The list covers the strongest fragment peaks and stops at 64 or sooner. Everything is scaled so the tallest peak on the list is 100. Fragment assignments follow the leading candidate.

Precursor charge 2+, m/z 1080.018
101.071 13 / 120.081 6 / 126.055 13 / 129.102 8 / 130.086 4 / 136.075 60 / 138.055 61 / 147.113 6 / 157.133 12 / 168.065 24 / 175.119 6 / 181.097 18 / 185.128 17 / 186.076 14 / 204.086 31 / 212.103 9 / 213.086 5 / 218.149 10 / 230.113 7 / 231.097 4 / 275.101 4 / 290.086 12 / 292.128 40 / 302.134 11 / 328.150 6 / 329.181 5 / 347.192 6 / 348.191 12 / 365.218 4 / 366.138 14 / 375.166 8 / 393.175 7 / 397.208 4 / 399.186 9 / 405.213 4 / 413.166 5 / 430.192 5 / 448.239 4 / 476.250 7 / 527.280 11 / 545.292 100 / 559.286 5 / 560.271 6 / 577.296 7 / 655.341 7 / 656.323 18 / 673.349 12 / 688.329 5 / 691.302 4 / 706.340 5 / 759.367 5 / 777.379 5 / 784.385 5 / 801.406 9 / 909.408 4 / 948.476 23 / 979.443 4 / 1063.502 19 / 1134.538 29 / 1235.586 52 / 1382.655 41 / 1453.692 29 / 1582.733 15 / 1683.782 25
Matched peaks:
- 147.113: y1 +K
- 218.149: y2 +A
- 347.192: y3 +E
- 448.239: y4 +T
- 545.292: y5 +P
- 673.349: y6 +Q
- 801.406: y7 +Q
- 948.476: y8 +F
- 1063.502: y9 +D
- 1134.538: y10 +A
- 1235.586: y11 +T
- 1382.655: y12 +F
- 1453.692: y13 +A
- 1582.733: y14 +E
- 1683.782: y15 +T
- 185.128: b2 +AL
- 348.191: b3 +Y
- 476.250: b4 +Q
- 577.296: b5 +T
- 706.340: b6 +E
- 777.379: b7 +A
- 129.102: y1-H2O
- 130.086: y1-NH3
- 329.181: y3-H2O
- 527.280: y5-H2O
- 655.341: y6-H2O
- 656.323: y6-NH3
- 784.385: y7-NH3
- 979.443: y17-NH3²⁺
- 559.286: b5-H2O
- 560.271: b5-NH3
- 688.329: b6-H2O
- 759.367: b7-H2O
- 157.133: a2
- 212.103: internal QT-H2O
- 213.086: internal TE-H2O
- 230.113: internal QT
- 231.097: internal TE
- 292.128: internal YQ
- 302.134: internal TEA
- 328.150: internal PTE
- 375.166: internal YQT-H2O
- 393.175: internal YQT
- 399.186: internal PTEA
- 405.213: internal LYQ
- 430.192: internal QTEA
- 101.071: imm(Q)
- 120.081: imm(F)
- 136.075: imm(Y)
Best match: ALYQTEAFTADFQQPTEAK (prob. 99%)
PTMs: none; Theoretical neutral mass: 2158.0219 Da; Backbone bonds with an ion: 17 of 18; Protein match: Serine protease inhibitor A3K (Serpina3k, P07759); Organism: Mus musculus; Measured neutral mass: 2158.021 Da

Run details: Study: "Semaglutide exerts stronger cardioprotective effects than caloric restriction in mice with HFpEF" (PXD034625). The sample originates from Mus musculus. Experimental condition: material: blood plasma. Digestion was done with trypsin. Fragmented using HCD.